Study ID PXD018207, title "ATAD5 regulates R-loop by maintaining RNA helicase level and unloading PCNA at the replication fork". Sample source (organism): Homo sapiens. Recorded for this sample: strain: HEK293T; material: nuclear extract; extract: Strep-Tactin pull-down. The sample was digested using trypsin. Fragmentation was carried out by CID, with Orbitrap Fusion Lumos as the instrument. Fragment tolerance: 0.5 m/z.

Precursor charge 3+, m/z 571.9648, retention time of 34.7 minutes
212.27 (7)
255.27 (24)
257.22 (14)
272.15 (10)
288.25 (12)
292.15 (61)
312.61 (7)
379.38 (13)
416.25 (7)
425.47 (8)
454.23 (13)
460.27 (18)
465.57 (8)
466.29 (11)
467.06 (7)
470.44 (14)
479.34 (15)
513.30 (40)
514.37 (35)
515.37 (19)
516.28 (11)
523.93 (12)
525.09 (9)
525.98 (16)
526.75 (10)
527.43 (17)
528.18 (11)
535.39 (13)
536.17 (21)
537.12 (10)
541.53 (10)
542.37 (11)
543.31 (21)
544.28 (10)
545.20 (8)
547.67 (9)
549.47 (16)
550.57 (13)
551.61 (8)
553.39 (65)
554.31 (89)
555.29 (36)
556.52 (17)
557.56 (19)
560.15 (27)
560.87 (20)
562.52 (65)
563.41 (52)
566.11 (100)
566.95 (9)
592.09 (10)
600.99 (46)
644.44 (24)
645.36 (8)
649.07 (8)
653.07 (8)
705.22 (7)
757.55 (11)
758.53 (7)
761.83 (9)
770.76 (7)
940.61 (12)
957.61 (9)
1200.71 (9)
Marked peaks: 288.25 is y2, 644.44 is y5, 757.55 is y6, 957.61 is y8, 770.76 is b13++, 379.38 is b6++ or y6++, 470.44 is b8-H2O++ or y8-H2O++, 479.34 is b8++ or y8++, 536.17 is y9++ or b9++, 566.11 is p-H2O+++, 645.36 is y5 M+1
Putative peptide: QLER[Deamidated]DNAELENLIR (0.70); or Q[Deamidated]LERDNAELENLIR (0.10); or QLERDN[Deamidated]AELENLIR (0.05)
Observed mass: 1712.873 Da